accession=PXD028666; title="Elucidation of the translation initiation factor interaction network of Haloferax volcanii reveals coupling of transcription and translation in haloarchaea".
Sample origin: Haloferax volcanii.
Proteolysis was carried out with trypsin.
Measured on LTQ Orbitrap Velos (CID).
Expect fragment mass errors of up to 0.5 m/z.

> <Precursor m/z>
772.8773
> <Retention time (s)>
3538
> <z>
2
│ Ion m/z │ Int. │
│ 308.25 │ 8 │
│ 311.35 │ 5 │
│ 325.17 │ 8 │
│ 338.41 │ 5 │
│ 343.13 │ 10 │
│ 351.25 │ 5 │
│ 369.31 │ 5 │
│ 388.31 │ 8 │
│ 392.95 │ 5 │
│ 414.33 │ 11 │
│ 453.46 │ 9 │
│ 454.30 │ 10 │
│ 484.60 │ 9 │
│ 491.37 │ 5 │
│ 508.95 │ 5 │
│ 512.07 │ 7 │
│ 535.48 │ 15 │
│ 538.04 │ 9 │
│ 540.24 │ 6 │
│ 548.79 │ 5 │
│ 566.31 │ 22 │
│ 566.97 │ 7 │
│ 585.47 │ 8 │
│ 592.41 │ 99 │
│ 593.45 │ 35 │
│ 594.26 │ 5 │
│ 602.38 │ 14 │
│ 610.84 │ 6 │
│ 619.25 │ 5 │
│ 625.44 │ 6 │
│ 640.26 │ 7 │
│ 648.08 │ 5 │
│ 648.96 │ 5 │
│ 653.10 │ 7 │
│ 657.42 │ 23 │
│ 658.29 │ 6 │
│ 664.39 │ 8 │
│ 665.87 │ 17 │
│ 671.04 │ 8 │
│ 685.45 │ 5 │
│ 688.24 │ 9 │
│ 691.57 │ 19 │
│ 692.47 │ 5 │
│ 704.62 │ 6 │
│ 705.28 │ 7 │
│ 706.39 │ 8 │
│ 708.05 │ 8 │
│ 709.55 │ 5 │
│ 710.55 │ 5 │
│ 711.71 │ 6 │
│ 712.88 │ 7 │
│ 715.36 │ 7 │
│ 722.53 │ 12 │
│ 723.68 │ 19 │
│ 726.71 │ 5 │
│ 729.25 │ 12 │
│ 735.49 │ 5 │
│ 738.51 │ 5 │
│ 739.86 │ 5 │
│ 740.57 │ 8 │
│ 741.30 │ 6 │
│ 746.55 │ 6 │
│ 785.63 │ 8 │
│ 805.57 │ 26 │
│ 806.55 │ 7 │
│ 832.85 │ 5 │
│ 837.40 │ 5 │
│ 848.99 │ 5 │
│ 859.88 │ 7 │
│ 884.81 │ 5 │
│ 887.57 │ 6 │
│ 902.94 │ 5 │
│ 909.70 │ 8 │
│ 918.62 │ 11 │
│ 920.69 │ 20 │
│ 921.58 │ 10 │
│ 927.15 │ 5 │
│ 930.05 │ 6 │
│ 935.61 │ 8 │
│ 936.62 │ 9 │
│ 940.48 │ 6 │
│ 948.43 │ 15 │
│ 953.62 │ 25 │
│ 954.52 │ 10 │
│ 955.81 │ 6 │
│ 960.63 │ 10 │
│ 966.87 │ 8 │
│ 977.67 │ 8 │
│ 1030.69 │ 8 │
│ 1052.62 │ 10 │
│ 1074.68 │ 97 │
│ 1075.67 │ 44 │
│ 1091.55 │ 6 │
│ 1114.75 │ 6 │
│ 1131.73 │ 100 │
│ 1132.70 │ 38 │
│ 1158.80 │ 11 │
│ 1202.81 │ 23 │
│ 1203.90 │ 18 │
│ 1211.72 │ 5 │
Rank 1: VDQAGPGDNVGFNVR (very strong)
Formula: C65H101N21O23; Monoisotopic mass: 1543.7379 Da; Mass error: +1.4 ppm; Bonds covered: 11 of 14; Neutral mass: 1543.740 Da; Peptide ends: one end was not made by the enzyme; Residues the ladder does not order: D2-Q3, N13-R15
Annotation:
388.31: y3+
535.48: y4+
592.41: y5+
691.57: y6+
805.57: y7+
920.69: y8+
977.67: y9+
1074.68: y10+
538.04: y10++
1131.73: y11+
1202.81: y12+
723.68: y14++
414.33: b4+
625.44: b7+
740.57: b8+
953.62: b10+
960.63: y9-NH3+
1114.75: y11-NH3+
453.46: b5-H2O+
454.30: b5-NH3+
722.53: b8-H2O+
837.40: b9-NH3+
935.61: b10-H2O+
936.62: b10-NH3+
593.45: y5+ M+1
692.47: y6+ M+1
806.55: y7+ M+1
921.58: y8+ M+1
954.52: b10+ M+1
1075.67: y10+ M+1
1132.70: y11+ M+1
1203.90: y12+ M+1